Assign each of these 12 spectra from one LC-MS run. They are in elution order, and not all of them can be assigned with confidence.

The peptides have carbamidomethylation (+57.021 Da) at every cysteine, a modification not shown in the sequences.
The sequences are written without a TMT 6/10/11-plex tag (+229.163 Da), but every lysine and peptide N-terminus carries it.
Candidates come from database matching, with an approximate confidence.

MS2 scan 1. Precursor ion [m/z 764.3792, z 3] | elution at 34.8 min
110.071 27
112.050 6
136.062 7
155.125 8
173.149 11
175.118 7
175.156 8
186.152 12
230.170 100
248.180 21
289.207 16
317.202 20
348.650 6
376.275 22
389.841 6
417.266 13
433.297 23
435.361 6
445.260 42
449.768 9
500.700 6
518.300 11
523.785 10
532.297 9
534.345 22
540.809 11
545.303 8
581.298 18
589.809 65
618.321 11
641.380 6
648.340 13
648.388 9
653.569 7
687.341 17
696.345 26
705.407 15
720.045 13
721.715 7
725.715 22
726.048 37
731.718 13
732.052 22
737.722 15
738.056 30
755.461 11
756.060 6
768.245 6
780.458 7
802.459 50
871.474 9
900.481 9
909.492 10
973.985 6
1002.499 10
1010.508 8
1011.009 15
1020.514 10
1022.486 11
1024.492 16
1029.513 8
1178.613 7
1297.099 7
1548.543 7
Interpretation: SQPVREHDGSS[+79.9663]PGNTGK
How sure: 95%
Not ruled out: SQPVREHDGS[+79.9663]SPGNTGK, probability 5%
These differ only in where the modification sits.
Mods: phosphorylation on S11; From protein: Zinc finger and BTB domain-containing protein 38 (ZBTB38, Q8NAP3)
Labelled peaks for the leading candidate: immonium H (110.071), tag ion (230.170), a1 (289.207), b1 (317.202), y1 (376.275), a2 (417.266), y2 (433.297), b2 (445.260), b7-NH3^2+ (523.785), b7^2+ (532.297), y3 (534.345), b8-NH3^2+ (581.298), b8^2+ (589.809), b9^2+ (618.321), b4 (641.380), y4 (648.388), b11-H3PO4^2+ (696.345), y5 (705.407), precursor-H3PO4^3+ (731.718), precursor-H3PO4^3+ isotope (732.052), b5-NH3 (780.458), y6 (802.459), y7-H3PO4 (871.474), b6-NH3 (909.492), b8 (1178.613)

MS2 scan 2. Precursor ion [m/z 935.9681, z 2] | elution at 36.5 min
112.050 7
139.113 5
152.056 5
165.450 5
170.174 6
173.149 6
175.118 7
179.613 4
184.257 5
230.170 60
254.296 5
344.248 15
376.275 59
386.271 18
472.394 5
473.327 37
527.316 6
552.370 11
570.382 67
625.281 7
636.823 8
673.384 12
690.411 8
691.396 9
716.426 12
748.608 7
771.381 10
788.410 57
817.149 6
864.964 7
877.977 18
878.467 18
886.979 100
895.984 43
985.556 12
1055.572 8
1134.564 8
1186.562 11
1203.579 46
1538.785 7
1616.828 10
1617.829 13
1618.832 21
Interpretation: RASEDTTSGS[+79.9663]PPK
How sure: 95%
Mods: phosphorylation on S10; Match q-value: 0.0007; From protein: Apoptosis inhibitor 5 (API5, Q9BZZ5)
Labelled peaks: tag ion (230.170), y1 (376.275), b1 (386.271), y2 (473.327), b3-NH3 (527.316), y3-H2O (552.370), y3 (570.382), b4 (673.384), b5-NH3 (771.381), b5 (788.410), precursor-H3PO4^2+ (886.979), y8-H3PO4 (985.556), b9 (1134.564), b10-H3PO4 (1203.579)

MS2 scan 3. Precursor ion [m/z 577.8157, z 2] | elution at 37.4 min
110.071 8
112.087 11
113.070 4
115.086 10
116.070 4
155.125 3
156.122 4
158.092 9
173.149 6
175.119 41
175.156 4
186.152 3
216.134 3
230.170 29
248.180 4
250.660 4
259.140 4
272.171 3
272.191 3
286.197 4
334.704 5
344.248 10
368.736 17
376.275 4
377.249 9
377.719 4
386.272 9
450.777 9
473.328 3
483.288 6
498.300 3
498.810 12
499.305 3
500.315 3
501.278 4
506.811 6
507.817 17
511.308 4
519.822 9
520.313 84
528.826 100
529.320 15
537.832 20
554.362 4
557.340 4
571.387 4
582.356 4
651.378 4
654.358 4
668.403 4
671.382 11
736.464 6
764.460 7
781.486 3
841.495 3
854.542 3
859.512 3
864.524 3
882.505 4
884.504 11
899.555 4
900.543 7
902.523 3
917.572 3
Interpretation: RNVS[+79.9663]LTR
How sure: 99%
Mods: phosphorylation on S4; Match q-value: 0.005; From protein: DENN domain-containing protein 4C (DENND4C, Q5VZ89)
Labelled peaks: immonium R-NH3 (112.087), y1-NH3 (158.092), y1 (175.119), tag ion (230.170), y2-NH3 (259.140), b4-H3PO4^2+ (334.704), b1 (386.272), b2-NH3 (483.288), b2 (500.315), precursor-H3PO4^2+ (528.826), y5-H3PO4 (557.340), a3 (571.387), b3-NH3 (582.356), b4-H3PO4 (668.403), y6-H3PO4 (671.382), b5-H3PO4 (781.486)

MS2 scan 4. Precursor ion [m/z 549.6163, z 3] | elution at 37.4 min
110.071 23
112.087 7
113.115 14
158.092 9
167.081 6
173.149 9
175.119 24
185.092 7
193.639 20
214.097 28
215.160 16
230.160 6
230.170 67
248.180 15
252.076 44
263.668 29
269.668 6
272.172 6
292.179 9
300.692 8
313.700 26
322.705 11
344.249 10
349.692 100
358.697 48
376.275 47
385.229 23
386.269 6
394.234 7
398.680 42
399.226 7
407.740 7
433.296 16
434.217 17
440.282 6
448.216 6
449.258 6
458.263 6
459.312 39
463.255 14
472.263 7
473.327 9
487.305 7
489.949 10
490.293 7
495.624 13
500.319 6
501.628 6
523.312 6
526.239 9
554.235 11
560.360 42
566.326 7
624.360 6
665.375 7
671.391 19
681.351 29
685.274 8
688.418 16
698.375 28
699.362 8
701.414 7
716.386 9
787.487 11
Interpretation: RAS[+79.9663]GDVQTM[+15.9949]K
How sure: 99%
Mods: phosphorylation on S3 and oxidation on M9; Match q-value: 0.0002; From protein: DENN domain-containing protein 4C (DENND4C, Q5VZ89)
Labelled peaks: immonium R-NH3 (112.087), b1^2+ (193.639), tag ion (230.170), b3-H3PO4^2+ (263.668), b4-H3PO4^2+ (292.179), b5-H3PO4^2+ (349.692), y1 (376.275), b1 (386.269), b5^2+ (398.680), b6-H3PO4^2+ (399.226), b2-NH3 (440.282), b6^2+ (448.216), y2-CH4SO (459.312), b7-H3PO4^2+ (463.255), y2 (523.312), y3-CH4SO (560.360), y3 (624.360), y4-CH4SO (688.418), b5-H3PO4 (698.375), y5-CH4SO (787.487)

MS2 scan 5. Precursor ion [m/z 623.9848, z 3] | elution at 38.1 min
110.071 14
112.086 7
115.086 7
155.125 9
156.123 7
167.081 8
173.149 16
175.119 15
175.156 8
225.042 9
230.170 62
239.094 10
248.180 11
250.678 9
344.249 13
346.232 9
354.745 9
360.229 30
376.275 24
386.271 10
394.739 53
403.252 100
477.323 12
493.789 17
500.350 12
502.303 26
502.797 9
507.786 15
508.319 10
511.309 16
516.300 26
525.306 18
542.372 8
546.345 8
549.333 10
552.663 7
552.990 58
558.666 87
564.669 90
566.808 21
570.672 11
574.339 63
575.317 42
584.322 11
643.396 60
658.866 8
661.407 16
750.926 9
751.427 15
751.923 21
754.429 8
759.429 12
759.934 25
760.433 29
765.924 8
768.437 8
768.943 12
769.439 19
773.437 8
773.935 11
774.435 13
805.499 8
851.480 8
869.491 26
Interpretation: RRPPS[+79.9663]PEPS[+79.9663]TK
How sure: 90%
Mods: phosphorylation on S5 and phosphorylation on S9; From protein: Spectrin beta chain, non-erythrocytic 1 (SPTBN1, Q01082)
Labelled peaks: immonium R-NH3 (112.086), tag ion (230.170), b4-NH3^2+ (360.229), y1 (376.275), b1 (386.271), b5-H3PO4^2+ (403.252), y2 (477.323), b7-H3PO4^2+ (516.300), b2 (542.372), y3-H3PO4 (546.345), y4-H3PO4 (643.396), b5-H3PO4 (805.499), y6-H3PO4 (869.491)

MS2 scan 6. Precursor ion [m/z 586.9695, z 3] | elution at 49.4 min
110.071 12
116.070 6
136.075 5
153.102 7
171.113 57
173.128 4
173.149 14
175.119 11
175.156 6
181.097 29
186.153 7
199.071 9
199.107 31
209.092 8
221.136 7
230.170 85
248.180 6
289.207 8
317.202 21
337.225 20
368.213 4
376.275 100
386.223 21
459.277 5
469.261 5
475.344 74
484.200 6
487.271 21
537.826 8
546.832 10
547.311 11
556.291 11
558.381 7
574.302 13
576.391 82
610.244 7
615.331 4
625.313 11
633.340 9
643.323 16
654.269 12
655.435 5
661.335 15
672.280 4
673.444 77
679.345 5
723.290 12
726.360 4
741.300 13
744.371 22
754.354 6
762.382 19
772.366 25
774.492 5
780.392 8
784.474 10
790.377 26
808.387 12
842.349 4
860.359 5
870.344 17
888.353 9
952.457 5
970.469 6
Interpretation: SS[+79.9663]TSSEPTPTVK
How sure: 95%
Mods: phosphorylation on S2; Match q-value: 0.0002; From protein: Cytospin-A (SPECC1L, Q69YQ0)
Labelled peaks: int(PT-CO) (171.113), int(PT-H2O) (181.097), int(PT) (199.107), tag ion (230.170), a1 (289.207), b1 (317.202), y4^2+ (337.225), y1 (376.275), b2-H3PO4 (386.223), y2 (475.344), b2 (484.200), b3-H3PO4 (487.271), y3-H2O (558.381), b4-H3PO4 (574.302), y3 (576.391), b4-H2O (654.269), y4-H2O (655.435), b5-H3PO4 (661.335), b4 (672.280), y4 (673.444), b5-H2O (741.300), y5 (774.492), b6-H3PO4 (790.377), a6 (860.359), b6-H2O (870.344), b6 (888.353)

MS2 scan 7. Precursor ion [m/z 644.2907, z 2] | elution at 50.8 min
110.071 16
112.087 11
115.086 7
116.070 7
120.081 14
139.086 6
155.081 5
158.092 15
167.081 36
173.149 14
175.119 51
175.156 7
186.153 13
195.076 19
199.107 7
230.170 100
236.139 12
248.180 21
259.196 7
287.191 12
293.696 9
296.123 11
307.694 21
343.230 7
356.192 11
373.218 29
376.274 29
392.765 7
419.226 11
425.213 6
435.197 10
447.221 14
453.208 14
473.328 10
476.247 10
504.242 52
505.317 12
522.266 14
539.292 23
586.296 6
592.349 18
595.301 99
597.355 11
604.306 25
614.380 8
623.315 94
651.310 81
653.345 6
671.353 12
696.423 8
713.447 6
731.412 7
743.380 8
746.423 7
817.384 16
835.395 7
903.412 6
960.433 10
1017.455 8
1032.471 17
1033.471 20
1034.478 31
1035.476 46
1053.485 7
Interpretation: GCGFPS[+79.9663]PTR
How sure: 98%
Mods: phosphorylation on S6; From protein: Rho GTPase-activating protein 31 (ARHGAP31, Q2M1Z3)
Labelled peaks: immonium R-NH3 (112.087), immonium F (120.081), y1-NH3 (158.092), y1 (175.119), tag ion (230.170), a1 (259.196), b1 (287.191), y3-NH3 (356.192), y3 (373.218), a2 (419.226), b2 (447.221), a3 (476.247), b3 (504.242), y5-H3PO4 (539.292), precursor-H3PO4^2+ (595.301), a4 (623.315), b4 (651.310), y7-H3PO4 (743.380), b6-H3PO4 (817.384), y8-H3PO4 (903.412)

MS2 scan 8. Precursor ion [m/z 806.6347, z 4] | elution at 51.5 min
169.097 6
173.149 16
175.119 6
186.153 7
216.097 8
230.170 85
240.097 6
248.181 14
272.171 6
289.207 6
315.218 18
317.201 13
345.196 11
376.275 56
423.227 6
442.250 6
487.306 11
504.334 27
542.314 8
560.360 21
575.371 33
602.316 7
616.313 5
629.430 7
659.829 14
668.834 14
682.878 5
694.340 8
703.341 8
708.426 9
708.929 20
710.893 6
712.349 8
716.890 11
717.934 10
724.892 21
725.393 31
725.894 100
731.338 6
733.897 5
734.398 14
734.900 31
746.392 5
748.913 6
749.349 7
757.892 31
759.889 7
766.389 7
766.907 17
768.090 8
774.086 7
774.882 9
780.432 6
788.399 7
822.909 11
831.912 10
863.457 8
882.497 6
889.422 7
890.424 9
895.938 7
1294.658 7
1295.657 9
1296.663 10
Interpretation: DT[+79.9663]TSDKDDSLGSQQTNEQCAQK
How sure: 30%
Not ruled out: DTT[+79.9663]SDKDDSLGSQQTNEQCAQK, probability 30%; DTTS[+79.9663]DKDDSLGSQQTNEQCAQK, probability 20%; DTTSDKDDS[+79.9663]LGSQQTNEQCAQK, probability 20%
These differ only in where the modification sits.
From protein: Nuclear autoantigen Sp-100 (SP100, P23497)
Labelled peaks for the leading candidate: tag ion (230.170), a1 (317.201), b1 (345.196), y1 (376.275), y2-NH3 (487.306), y2 (504.334), y3 (575.371), b7-H3PO4^2+ (602.316), b4-H3PO4 (616.313), b8-H3PO4^2+ (659.829), b9-H3PO4^2+ (703.341), b5-H3PO4 (731.338), b10-H3PO4^2+ (759.889), b11-H3PO4^2+ (788.399), b12-H3PO4^2+ (831.912), y5 (863.457), b13-H3PO4^2+ (895.938)

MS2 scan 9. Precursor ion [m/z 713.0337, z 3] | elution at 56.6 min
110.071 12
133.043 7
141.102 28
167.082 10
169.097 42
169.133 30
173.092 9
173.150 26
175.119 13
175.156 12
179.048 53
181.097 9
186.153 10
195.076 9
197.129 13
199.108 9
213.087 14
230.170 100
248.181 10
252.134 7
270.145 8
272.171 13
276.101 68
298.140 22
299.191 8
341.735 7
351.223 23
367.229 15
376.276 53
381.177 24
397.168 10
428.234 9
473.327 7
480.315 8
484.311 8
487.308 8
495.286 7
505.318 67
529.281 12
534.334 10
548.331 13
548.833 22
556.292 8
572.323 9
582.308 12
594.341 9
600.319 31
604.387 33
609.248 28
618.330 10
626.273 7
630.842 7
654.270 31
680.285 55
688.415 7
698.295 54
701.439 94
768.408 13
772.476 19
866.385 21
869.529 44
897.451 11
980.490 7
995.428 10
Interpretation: S[+79.9663]ETAPAETATPAPVEK
How sure: 99%
Mods: phosphorylation on S1; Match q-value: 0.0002; From protein: Histone H1.5 (H1-5, P16401)
Labelled peaks: int(AP-CO) (141.102), int(AP) (169.097), int(PV-CO) (169.133), int(TA) (173.092), int(TP-H2O) (181.097), int(PV) (197.129), int(TP) (199.108), tag ion (230.170), int(TAP-H2O) (252.134), int(TAP) (270.145), int(PAE) (298.140), y4^2+ (351.223), y1 (376.276), b1 (397.168), b2-H3PO4 (428.234), y2-H2O (487.308), y2 (505.318), b3-H3PO4 (529.281), b4-H3PO4 (600.319), y3 (604.387), b3-H2O (609.248), b4-H2O (680.285), b4 (698.295), y4 (701.439), b6-H3PO4 (768.408), y5 (772.476), b6 (866.385), y6 (869.529), b7-H3PO4 (897.451), b7 (995.428)

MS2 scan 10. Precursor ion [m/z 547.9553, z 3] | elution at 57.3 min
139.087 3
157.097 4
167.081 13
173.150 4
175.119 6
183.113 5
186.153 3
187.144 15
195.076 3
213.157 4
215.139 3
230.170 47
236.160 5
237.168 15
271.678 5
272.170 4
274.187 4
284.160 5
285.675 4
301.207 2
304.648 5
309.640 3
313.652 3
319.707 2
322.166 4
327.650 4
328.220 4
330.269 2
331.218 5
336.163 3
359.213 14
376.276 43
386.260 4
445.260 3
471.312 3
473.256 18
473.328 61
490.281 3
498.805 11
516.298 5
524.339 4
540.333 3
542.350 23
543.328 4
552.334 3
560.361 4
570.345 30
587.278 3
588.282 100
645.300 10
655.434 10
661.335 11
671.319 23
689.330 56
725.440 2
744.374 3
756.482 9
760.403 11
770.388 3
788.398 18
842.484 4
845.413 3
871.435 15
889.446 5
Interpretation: ENDTVTIS[+79.9663]PK
How sure: 99%
Mods: phosphorylation on S8; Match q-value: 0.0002; From protein: Transcription factor 20 (TCF20, Q9UGU0)
Labelled peaks: int(TI-CO) (187.144), int(TI) (215.139), tag ion (230.170), y2^2+ (237.168), y3-H3PO4^2+ (271.678), y4-H3PO4^2+ (328.220), a1 (331.218), b1 (359.213), y1 (376.276), a2 (445.260), b2 (473.256), y2 (473.328), y3-H3PO4 (542.350), b3 (588.282), y4-H3PO4 (655.434), a4 (661.335), b4-H2O (671.319), b4 (689.330), y5-H3PO4 (756.482), a5 (760.403), b5-H2O (770.388), b5 (788.398), b6-H2O (871.435), b6 (889.446)

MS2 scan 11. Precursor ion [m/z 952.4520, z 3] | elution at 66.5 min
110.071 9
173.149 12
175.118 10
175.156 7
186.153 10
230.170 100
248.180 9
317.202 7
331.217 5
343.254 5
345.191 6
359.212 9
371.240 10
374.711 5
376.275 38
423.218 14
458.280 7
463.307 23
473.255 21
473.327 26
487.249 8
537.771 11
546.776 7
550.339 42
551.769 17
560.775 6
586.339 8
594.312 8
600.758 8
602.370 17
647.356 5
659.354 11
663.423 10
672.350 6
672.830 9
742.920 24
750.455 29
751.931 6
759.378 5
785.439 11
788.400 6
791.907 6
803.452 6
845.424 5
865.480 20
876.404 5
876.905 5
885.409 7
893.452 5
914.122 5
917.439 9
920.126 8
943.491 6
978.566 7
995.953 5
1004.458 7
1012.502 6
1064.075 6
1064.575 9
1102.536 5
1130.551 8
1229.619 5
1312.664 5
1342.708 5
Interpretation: ESSRSS[+79.9663]QEIETSSCLDSLSSK
How sure: 80%
Not ruled out: ESSRS[+79.9663]SQEIETSSCLDSLSSK, probability 15%
These differ only in where the modification sits.
From protein: Signal-induced proliferation-associated 1-like protein 1 (SIPA1L1, O43166)
Labelled peaks for the leading candidate: tag ion (230.170), a1 (331.217), b4^2+ (345.191), b1 (359.212), y1 (376.275), b6-H3PO4^2+ (423.218), y2 (463.307), b7-H3PO4^2+ (487.249), y3 (550.339), b8-H3PO4^2+ (551.769), b8^2+ (600.758), y4 (663.423), b4-NH3 (672.350), b10-H3PO4^2+ (672.830), y5 (750.455), b5-NH3 (759.378), b6-H3PO4 (845.424), y6 (865.480), y7 (978.566), b16-H3PO4^2+ (1004.458), b8-H3PO4 (1102.536), y10 (1312.664)

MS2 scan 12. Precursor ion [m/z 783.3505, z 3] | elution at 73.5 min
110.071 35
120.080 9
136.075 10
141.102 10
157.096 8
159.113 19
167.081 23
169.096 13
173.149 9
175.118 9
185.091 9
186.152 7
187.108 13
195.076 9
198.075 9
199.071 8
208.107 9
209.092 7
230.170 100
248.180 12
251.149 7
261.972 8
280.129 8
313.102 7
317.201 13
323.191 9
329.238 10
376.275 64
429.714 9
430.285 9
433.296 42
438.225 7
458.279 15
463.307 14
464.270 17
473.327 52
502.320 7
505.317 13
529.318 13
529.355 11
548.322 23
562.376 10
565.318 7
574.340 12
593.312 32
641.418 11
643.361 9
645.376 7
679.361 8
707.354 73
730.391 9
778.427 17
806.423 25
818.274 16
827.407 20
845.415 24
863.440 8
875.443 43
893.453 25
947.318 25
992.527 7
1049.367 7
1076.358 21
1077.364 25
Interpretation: SFENVSVES[+79.9663]VDSSS[+79.9663]EK
How sure: 35%
Not ruled out: SFENVSVESVDS[+79.9663]SS[+79.9663]EK, probability 20%; SFENVSVESVDSS[+79.9663]S[+79.9663]EK, probability 20%; SFENVSVES[+79.9663]VDS[+79.9663]SSEK, probability 10%
These differ only in where the modification sits.
From protein: Rho GTPase-activating protein 29 (ARHGAP29, Q52LW3)
Labelled peaks for the leading candidate: immonium F (120.080), tag ion (230.170), b1 (317.201), y1 (376.275), b2 (464.270), y2 (505.317), a3 (565.318), y3-H3PO4 (574.340), b3 (593.312), a4 (679.361), b4 (707.354), a5 (778.427), b5 (806.423), b6-H2O (875.443), b6 (893.453), b7 (992.527)

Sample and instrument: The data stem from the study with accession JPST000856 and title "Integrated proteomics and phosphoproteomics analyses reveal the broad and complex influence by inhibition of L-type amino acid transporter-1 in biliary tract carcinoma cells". The sample is from Homo sapiens. Protease used: trypsin. The mass spectrometer was Q Exactive.